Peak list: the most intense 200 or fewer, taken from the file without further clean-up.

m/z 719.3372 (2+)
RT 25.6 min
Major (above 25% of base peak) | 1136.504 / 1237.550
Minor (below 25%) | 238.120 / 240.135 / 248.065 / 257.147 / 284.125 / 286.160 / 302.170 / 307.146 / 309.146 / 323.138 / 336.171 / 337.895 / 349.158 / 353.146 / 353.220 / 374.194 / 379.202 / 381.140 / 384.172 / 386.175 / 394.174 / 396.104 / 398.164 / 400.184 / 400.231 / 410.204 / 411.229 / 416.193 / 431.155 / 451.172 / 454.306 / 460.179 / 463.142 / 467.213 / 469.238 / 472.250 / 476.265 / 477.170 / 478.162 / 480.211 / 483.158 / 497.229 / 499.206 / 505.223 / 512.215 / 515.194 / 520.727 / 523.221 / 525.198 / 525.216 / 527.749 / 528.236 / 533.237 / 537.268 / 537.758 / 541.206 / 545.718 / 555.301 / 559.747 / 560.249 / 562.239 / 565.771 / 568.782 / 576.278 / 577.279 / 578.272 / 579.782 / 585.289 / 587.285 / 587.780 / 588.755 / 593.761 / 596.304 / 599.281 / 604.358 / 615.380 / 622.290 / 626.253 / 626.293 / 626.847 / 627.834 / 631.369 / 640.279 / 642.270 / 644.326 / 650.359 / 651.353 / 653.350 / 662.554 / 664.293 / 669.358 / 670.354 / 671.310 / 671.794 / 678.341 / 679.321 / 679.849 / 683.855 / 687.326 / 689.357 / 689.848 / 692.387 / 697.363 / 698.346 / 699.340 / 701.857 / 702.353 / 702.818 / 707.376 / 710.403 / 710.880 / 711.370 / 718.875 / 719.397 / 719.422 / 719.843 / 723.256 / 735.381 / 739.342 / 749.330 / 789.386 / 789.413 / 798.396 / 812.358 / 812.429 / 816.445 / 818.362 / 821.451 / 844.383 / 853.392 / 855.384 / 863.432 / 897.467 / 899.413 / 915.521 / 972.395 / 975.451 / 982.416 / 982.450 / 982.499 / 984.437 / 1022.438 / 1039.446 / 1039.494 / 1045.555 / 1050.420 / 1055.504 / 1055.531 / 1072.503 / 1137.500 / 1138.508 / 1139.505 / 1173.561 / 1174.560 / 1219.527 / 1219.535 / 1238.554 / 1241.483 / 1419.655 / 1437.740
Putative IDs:
1. TVTPGENVVM[Oxidation]SC[Carbamidomethyl]K (firm, 99%)
Modifications: oxidation on M10 and carbamidomethylation on C12; Bonds covered: 9 of 12; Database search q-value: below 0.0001; Order taken from the database: T1-V2, G5-E6, C12-K13
Labelled peaks:
- 284.125: internal-PGE
- 302.170: b3
- 307.146: y2
- 394.174: y3
- 398.164: internal-PGEN
- 400.184: internal-GENV
- 541.206: y4
- 559.747: y10-H2O++
- 560.249: y10-H2O++ isotope
- 576.278: y5-CH4SO
- 585.289: b6
- 596.304: internal-PGENVV
- 640.279: y5
- 739.342: y6
- 789.386: y7-CH4SO
- 798.396: b8
- 853.392: y7
- 897.467: b9
- 975.451: y9-CH4SO
- 1022.438: y9-NH3
- 1039.446: y9
- 1072.503: y10-CH4SO
- 1136.504: y10
- 1137.500: y10 isotope
- 1138.508: y10 2nd isotope
- 1139.505: y10 3rd isotope
- 1173.561: y11-CH4SO
- 1219.535: y11-H2O
- 1237.550: y11
- 1238.554: y11 isotope
Probable second peptide in the scan: ANHAEVLQTGELR (2+), giving b5 523.221, b6 622.290, b7 735.381, b8 863.432, y8 915.521

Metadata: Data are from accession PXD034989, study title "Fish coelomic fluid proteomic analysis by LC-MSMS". Protein digestion was performed with trypsin. The data come from timsTOF Pro.